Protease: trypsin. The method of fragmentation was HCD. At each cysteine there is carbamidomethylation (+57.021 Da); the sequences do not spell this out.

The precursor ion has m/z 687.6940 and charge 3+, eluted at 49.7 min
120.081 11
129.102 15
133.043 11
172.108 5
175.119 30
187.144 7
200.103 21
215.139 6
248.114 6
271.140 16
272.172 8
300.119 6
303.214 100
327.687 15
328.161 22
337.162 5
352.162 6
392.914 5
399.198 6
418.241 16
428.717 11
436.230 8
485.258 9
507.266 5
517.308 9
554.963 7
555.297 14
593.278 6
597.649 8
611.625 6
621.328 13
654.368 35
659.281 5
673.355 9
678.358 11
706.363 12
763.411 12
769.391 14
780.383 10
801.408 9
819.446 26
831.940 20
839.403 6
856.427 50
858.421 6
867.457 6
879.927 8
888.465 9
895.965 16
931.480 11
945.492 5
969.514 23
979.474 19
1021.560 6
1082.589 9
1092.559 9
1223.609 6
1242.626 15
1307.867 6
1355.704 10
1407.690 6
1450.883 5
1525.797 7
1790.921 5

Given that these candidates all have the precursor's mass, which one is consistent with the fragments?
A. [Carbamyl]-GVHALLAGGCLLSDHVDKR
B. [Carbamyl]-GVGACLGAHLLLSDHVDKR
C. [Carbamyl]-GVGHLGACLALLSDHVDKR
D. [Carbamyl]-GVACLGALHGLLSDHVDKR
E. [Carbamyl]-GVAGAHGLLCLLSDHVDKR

E = [Carbamyl]-GVAGAHGLLCLLSDHVDKR. Matched b and y ions stand at 21 for A, 20 for B, 19 for C, 21 for D and 32 for E.

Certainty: 0.99
Peak identities:
303.214,y2
856.427,y7
654.368,y5
175.119,y1
819.446,b9
969.514,y8
328.161,b4
200.103,b2
831.940,y14^2
979.474,b10
895.965,y16^2
418.241,y3
271.140,b3
327.687,y5^2
1242.626,y10
769.391,y6
621.328,y17^3
706.363,b8
763.411,y13^2
931.480,y17^2
678.358,y11^2
133.043,C(cam) immonium
428.717,y7^2
1355.704,y11
1092.559,b11
517.308,y4
485.258,y8^2
1082.589,y9
597.649,y16^3
879.927,b17^2
593.278,b7
352.162,internal DHV
839.403,y7-17
399.198,b5
1407.690,b14
867.457,y15^2
172.108,a2
1790.921,y16
337.162,internal AGAH